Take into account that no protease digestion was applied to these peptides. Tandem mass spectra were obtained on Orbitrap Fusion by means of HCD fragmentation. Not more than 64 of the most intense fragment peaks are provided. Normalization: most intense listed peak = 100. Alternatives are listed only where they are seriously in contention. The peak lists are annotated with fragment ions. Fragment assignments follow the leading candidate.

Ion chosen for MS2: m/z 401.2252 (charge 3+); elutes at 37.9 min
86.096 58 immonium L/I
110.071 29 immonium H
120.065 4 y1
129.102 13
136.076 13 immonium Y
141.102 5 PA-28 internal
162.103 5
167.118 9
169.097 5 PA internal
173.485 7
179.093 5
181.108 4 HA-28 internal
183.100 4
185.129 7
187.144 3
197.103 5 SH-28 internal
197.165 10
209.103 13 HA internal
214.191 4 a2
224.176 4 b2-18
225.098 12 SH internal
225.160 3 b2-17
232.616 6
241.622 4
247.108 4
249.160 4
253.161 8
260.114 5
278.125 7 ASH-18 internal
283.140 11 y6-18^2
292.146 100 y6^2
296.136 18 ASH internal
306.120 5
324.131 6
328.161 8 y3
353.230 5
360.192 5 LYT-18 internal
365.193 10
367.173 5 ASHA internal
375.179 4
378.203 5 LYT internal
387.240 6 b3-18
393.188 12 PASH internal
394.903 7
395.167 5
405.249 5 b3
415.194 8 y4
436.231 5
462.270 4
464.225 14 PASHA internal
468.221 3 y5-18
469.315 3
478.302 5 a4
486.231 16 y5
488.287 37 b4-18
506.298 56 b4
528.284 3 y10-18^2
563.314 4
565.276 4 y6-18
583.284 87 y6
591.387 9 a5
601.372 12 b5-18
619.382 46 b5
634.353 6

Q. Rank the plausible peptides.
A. KLYTLPASHAT (99%)

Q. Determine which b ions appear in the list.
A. b3, b4 and b5.

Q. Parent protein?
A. Tuberin (TSC2, P49815), residues 574 to 584.

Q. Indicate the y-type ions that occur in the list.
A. y1, y3, y4, y5 and y6.